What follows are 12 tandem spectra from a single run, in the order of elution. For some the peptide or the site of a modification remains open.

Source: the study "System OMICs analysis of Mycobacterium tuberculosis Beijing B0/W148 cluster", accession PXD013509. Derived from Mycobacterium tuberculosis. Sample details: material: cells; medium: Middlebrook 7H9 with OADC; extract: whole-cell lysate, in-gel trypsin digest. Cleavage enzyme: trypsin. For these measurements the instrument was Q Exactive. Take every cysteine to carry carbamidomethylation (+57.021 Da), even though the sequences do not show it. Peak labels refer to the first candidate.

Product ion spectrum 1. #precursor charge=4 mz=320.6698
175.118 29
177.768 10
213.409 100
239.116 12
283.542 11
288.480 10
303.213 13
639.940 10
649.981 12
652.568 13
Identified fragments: 175.118 -> y1; 239.116 -> b2; 303.213 -> y2
Candidate sequences:
* HTMLHEDLKR (90%)

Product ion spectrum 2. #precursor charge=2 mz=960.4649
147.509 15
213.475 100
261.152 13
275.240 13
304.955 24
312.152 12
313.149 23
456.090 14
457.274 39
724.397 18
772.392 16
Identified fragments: 261.152 -> y2; 457.274 -> y4; 772.392 -> y7
Candidate sequences:
* ITGTATGVDM(+15.99)ANPMSPVNK (55%)

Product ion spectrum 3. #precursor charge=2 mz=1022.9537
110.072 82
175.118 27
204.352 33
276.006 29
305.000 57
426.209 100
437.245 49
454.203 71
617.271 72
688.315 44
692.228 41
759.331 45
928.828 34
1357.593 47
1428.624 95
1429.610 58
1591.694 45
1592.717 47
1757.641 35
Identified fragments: 110.072 -> imm(H); 175.118 -> y1; 426.209 -> a5; 437.245 -> y3; 454.203 -> b5; 617.271 -> b6; 688.315 -> b7; 759.331 -> b8; 1357.593 -> y12; 1428.624 -> y13; 1591.694 -> y14
Candidate sequences:
* SGTAHYAASGEQDAFDYVR (90%)

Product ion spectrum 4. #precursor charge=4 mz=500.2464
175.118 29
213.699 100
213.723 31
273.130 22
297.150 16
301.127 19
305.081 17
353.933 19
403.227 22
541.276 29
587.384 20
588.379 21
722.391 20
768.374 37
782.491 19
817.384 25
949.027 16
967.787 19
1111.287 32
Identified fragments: 175.118 -> y1; 403.227 -> y3; 541.276 -> b5; 768.374 -> y6; 817.384 -> b7
Candidate sequences:
* SERPAFELHYPHMVER (90%)

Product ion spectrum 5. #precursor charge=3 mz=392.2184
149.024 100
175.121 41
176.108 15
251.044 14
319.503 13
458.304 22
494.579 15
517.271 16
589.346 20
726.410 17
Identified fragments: 175.121 -> y1; 458.304 -> y4; 589.346 -> y5; 726.410 -> y6
Candidate sequences:
* FTTVHMALVR (90%)

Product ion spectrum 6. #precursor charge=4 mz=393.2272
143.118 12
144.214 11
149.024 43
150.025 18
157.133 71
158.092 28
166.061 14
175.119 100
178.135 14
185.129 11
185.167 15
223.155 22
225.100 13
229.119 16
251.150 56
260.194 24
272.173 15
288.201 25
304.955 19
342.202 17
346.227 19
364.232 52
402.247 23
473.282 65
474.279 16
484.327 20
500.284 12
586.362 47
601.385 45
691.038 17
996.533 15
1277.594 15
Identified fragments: 158.092 -> y1-NH3; 175.119 -> y1; 346.227 -> b3-H2O; 364.232 -> b3; 402.247 -> y4; 473.282 -> y5; 586.362 -> y6; 996.533 -> y10
Candidate sequences:
* LLHLPGESHLAGLGR (90%)

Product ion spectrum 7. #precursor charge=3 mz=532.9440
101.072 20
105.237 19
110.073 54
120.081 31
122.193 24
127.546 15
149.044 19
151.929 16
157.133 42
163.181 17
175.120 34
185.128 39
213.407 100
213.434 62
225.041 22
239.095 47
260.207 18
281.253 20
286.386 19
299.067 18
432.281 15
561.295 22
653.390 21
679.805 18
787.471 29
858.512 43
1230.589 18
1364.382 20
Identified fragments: 110.073 -> imm(H); 157.133 -> a2; 175.120 -> y1; 185.128 -> b2; 561.295 -> y5; 787.471 -> y7; 858.512 -> y8
Candidate sequences:
* LADACAHALLDAISR (90%)

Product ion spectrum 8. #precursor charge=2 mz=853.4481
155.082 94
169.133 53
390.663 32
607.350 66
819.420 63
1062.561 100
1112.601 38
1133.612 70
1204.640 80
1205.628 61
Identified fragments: 155.082 -> b2; 607.350 -> y5; 819.420 -> y7; 1062.561 -> y10; 1133.612 -> y11; 1204.640 -> y12
Candidate sequences:
* GPVTFAAGSVPDFALTR (90%)

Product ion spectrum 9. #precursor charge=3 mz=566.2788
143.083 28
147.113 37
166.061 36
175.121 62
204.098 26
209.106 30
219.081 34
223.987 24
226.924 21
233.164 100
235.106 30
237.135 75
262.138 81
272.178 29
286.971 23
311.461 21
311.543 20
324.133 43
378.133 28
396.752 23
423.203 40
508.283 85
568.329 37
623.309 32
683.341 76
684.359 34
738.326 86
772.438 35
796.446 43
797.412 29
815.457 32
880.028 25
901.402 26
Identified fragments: 147.113 -> y1; 209.106 -> internal HA; 233.164 -> a2; 237.135 -> internal VH; 262.138 -> y2; 324.133 -> internal HAD; 378.133 -> internal DDF; 423.203 -> internal VHAD; 508.283 -> y4; 568.329 -> b5; 623.309 -> y5; 683.341 -> b6; 738.326 -> y6; 796.446 -> b7; 901.402 -> y7
Candidate sequences:
* FIVHADIYDDFVDK (99%)

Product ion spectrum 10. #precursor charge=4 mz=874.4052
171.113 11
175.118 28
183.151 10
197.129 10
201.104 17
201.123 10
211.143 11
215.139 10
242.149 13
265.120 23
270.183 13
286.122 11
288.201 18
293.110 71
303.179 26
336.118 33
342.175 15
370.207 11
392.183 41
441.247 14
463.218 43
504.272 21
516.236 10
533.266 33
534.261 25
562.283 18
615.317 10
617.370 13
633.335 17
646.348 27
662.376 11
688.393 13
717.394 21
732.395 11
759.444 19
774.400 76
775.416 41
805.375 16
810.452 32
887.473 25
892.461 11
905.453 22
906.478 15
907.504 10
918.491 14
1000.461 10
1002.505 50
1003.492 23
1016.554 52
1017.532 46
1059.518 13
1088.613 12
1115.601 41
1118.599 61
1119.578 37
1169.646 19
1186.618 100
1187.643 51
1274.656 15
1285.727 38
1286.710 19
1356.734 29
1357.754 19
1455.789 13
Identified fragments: 175.118 -> y1; 242.149 -> internal GAL; 286.122 -> internal PMG; 303.179 -> y2; 336.118 -> b3; 463.218 -> internal DVFT; 516.236 -> y4-NH3; 533.266 -> y4; 646.348 -> y5; 717.394 -> y6; 774.400 -> y7; 905.453 -> y8; 1000.461 -> b9; 1002.505 -> y9
Candidate sequences:
* YGDVTVLDHMAYDGLHDVFTDQPMGALTEQR (90%)

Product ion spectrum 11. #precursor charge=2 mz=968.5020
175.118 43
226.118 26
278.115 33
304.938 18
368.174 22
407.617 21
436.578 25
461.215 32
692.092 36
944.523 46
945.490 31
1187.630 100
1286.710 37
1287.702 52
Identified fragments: 175.118 -> y1; 278.115 -> b3; 944.523 -> y9; 1187.630 -> y12; 1286.710 -> y13
Candidate sequences:
* GGYAGMLVGSVGETVAQLAR (90%)

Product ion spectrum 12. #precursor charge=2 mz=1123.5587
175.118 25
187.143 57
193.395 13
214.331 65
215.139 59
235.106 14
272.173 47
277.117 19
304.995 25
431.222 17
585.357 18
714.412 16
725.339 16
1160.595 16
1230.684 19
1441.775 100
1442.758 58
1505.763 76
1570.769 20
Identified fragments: 175.118 -> y1; 187.143 -> a2; 215.139 -> b2; 235.106 -> internal SF; 272.173 -> y2; 277.117 -> internal FE; 714.412 -> y6; 1505.763 -> y13
Candidate sequences:
* TLYSFEPDATM(+15.99)LFESLLPR (90%)